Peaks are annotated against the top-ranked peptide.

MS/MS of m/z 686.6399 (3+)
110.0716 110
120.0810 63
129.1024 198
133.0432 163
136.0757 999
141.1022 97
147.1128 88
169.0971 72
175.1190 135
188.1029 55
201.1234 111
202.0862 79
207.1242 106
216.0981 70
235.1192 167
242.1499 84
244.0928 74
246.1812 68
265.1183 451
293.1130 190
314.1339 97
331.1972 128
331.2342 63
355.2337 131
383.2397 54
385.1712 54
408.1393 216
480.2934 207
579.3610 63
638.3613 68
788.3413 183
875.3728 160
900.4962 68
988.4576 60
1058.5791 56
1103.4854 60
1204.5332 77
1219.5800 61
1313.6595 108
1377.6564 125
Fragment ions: y(1) (147.1128), y(2) (246.1812), y(3) (383.2397), y(4) (480.2934), y(5) (579.3610), y(12) (1377.6564), b(2) (293.1130), b(3) (408.1393), y(1)-18 (129.1024), y(12)-64 (1313.6595), a(2) (265.1183), int(PH-28) (207.1242), int(PH) (235.1192), immonium H (110.0716), immonium C(cam) (133.0432), immonium Y (136.0757)
Sequence: YEDIC[Carbamidomethyl]PSTHNM[Oxidation]DVPHVK (almost certain, 99%)
PTMs: carbamidomethylation on C5 and oxidation on M11 | Elemental formula: C87H132N24O30S2 | Intensity explained: 61% | Cleavages seen: 8 of 16 | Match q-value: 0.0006 | Taxon: Spodoptera frugiperda | Observed mass: 2056.898 Da | Order not shown by the fragments: Y1-E2, I4-C5, P6-D12

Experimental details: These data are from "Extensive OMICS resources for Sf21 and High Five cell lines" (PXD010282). The study's record names Spodoptera frugiperda and Trichoplusia ni. Sample conditions: strain: Sf21; material: cells; extract: tryptic peptides, high pH reversed-phase prefractionated; method: MaxQuant Andromeda peak list, HCD FTMS. The proteins had been digested by trypsin. Processing: isotope clusters collapsed and converted to charge 1; other peaks left as measured.